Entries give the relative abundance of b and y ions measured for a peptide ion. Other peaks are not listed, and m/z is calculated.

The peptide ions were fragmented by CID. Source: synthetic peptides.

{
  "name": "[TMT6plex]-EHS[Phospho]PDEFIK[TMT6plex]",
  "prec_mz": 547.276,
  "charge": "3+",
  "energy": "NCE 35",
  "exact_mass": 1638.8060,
  "mz": [248.639, 318.718, 332.139, 359.213, 376.276, 380.665, 438.179, 440.753, 489.360, 496.272, 502.700, 576.234, 632.776, 636.428, 765.471, 875.350, 880.498, 1004.392],
  "intensity": [2, 1, 4, 2, 62, 2, 57, 2, 93, 9, 100, 77, 21, 44, 22, 2, 1, 2],
  "assignment": ["b2²⁺", "y3²⁺", "b3²⁺", "b1", "y1", "b4²⁺", "b5²⁺", "y5²⁺", "y2", "b2", "b6²⁺", "b7²⁺", "b8²⁺", "y3", "y4", "b5", "y5", "b6"]
}

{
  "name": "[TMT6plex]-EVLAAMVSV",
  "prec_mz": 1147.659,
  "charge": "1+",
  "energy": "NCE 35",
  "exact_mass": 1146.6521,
  "mz": [359.213, 458.281, 571.365, 642.402, 713.440, 844.480, 943.548, 1030.580],
  "intensity": [3, 7, 13, 23, 42, 67, 100, 34],
  "assignment": ["b1", "b2", "b3", "b4", "b5", "b6", "b7", "b8"]
}

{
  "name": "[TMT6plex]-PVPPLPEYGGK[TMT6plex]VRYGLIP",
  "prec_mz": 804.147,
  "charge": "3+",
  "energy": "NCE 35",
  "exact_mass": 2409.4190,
  "mz": [399.260, 426.291, 523.344, 562.324, 587.879, 620.397, 644.901, 718.425, 726.432, 733.481, 790.954, 817.493, 839.480, 847.008, 896.022, 925.059, 944.548, 959.576, 993.075, 1042.609, 1091.643, 1148.185, 1231.772, 1288.794, 1451.857, 1677.953],
  "intensity": [2, 21, 2, 1, 2, 1, 3, 13, 23, 11, 1, 1, 12, 7, 4, 2, 10, 8, 100, 2, 19, 5, 2, 2, 3, 2],
  "assignment": ["y4", "b2", "b3", "y5", "y8²⁺", "b4", "y10²⁺", "y6", "y11²⁺", "b5", "y12²⁺", "y7", "y13²⁺", "b12²⁺", "y14²⁺", "b13²⁺", "y15²⁺", "b7", "y16²⁺", "y17²⁺", "b16²⁺", "b17²⁺", "y9", "y10", "y11", "y13"]
}

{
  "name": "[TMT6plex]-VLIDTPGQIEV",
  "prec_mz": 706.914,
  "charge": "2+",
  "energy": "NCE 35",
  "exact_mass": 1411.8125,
  "mz": [247.129, 329.239, 360.213, 442.323, 545.293, 555.407, 642.346, 670.434, 743.393, 771.481, 858.420, 971.504, 1053.614, 1084.589, 1166.698],
  "intensity": [7, 5, 15, 7, 2, 17, 83, 20, 5, 100, 5, 2, 41, 5, 51],
  "assignment": ["y2", "b1", "y3", "b2", "y5", "b3", "y6", "b4", "y7", "b5", "y8", "y9", "b8", "y10", "b9"]
}

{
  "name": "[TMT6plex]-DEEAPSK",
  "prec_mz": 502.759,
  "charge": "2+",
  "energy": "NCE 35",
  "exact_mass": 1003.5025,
  "mz": [147.113, 234.145, 266.142, 330.664, 331.198, 345.197, 402.235, 474.240, 531.277, 603.282, 660.320, 674.319, 771.372, 858.404],
  "intensity": [3, 6, 3, 1, 39, 9, 43, 22, 6, 68, 8, 100, 3, 31],
  "assignment": ["y1", "y2", "y5²⁺", "y6²⁺", "y3", "b1", "y4", "b2", "y5", "b3", "y6", "b4", "b5", "b6"]
}